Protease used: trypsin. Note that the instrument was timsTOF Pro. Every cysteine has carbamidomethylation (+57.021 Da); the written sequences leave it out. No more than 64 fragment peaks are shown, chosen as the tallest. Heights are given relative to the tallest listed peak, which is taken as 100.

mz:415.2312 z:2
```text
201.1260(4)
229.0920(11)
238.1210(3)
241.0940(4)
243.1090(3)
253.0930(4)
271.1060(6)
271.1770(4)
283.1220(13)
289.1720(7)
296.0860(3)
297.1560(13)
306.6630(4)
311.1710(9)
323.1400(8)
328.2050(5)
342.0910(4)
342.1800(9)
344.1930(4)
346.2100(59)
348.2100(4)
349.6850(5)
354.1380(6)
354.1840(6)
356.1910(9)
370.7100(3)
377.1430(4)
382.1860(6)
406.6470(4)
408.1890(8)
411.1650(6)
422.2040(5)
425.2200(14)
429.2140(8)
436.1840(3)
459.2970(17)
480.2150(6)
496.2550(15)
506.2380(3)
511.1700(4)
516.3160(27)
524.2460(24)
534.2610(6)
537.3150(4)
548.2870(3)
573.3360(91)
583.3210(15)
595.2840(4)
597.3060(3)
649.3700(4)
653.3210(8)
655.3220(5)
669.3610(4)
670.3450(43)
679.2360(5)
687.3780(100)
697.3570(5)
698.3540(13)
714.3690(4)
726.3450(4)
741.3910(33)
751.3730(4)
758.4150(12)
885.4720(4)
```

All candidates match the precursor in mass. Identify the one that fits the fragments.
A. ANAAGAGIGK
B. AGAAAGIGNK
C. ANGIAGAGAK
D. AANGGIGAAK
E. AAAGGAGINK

Candidate D, AANGGIGAAK. b and y ions matched to peaks: 2 for A, 2 for B, 4 for C, 7 for D and 3 for E.

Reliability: secure
Labelled peaks: 346.2100 y4, 459.2970 y5, 516.3160 y6, 573.3360 y7, 687.3780 y8, 344.1930 y8²⁺, 758.4150 y9, 201.1260 y2-NH3, 271.1770 y3-H2O, 670.3450 y8-NH3, 741.3910 y9-NH3, 354.1380 b5-NH3, 524.2460 b7-NH3, 595.2840 b8-NH3, 229.0920 internal NGG, 243.1090 internal ANG, 342.1800 internal NGGI